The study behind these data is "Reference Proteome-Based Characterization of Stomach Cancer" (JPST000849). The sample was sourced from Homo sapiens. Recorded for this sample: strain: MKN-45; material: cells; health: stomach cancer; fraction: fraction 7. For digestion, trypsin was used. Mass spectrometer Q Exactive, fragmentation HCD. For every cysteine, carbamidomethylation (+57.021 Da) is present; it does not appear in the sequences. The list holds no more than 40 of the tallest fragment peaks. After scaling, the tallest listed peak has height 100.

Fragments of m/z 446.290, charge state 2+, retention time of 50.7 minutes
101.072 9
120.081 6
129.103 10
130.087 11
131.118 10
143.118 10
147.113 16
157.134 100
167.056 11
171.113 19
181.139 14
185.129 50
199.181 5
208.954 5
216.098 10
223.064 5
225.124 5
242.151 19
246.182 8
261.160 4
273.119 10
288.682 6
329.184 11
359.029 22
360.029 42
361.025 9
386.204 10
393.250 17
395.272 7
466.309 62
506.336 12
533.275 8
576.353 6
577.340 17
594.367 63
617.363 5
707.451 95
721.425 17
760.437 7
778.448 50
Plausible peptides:
  AILQATLR[+6.0201] (99%)
Modifications: a heavy SILAC label on R8
Explained intensity: 56%
Cleavages seen: 5 of 7
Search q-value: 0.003
Protein: Aminoacyl tRNA synthase complex-interacting multifunctional protein 1 (AIMP1, Q12904)
Protein positions: 36-43
Fragment annotation:
157.134 a2
707.451 y6
594.367 y5
466.309 y4
185.129 b2
242.151 internal LQ
577.340 y5-NH3
181.139 y1
101.072 immonium Q
395.272 y3
288.682 y5-H2O++
576.353 y5-H2O